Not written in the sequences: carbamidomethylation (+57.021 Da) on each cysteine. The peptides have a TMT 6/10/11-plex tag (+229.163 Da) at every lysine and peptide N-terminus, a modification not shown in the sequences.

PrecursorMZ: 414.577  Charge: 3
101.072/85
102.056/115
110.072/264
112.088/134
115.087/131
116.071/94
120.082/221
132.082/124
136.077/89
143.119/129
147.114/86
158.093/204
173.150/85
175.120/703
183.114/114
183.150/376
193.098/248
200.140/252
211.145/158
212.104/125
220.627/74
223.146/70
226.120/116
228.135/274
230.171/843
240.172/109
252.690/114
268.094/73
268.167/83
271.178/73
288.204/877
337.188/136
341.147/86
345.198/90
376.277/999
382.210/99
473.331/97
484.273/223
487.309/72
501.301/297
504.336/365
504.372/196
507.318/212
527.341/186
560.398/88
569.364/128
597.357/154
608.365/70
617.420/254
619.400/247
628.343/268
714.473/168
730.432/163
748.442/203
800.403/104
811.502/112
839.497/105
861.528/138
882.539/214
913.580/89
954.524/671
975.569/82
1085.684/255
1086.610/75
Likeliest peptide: DRIPQDLR, probability 99%
Mods: only the fixed ones
Calculated mass: 1240.7091 Da
Matched intensity: 38%
Backbone bonds with an ion: 6 of 7
From protein: Ribonucleoside-diphosphate reductase (nrdA, Q0K6R1)
Protein positions: 844-851
Species: Cupriavidus necator
Termini: one end was not made by the enzyme
Identified fragments: y1 175.120 | y2 288.204 | y5 628.343 | b1 345.198 | b2 501.301 | b5 839.497 | b6 954.524 | y1-NH3 158.093 | y2-NH3 271.178 | b2-NH3 484.273 | b3-NH3 597.357 | a5 811.502 | internal-PQD 341.147 | Q immonium 101.072 | R-NH3 immonium 112.088 | whole tag 230.171

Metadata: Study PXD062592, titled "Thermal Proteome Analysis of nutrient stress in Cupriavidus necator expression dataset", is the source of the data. Taxon: Cupriavidus necator H16. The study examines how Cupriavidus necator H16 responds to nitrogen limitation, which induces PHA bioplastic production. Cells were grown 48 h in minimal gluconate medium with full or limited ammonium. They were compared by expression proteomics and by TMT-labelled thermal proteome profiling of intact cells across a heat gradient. Recorded for this sample: strain: H16; material: cells. Peptides were generated by digestion with trypsin. What were the spectra measured on? Q Exactive. Charge deconvolution was applied to those fragments whose charge was readable.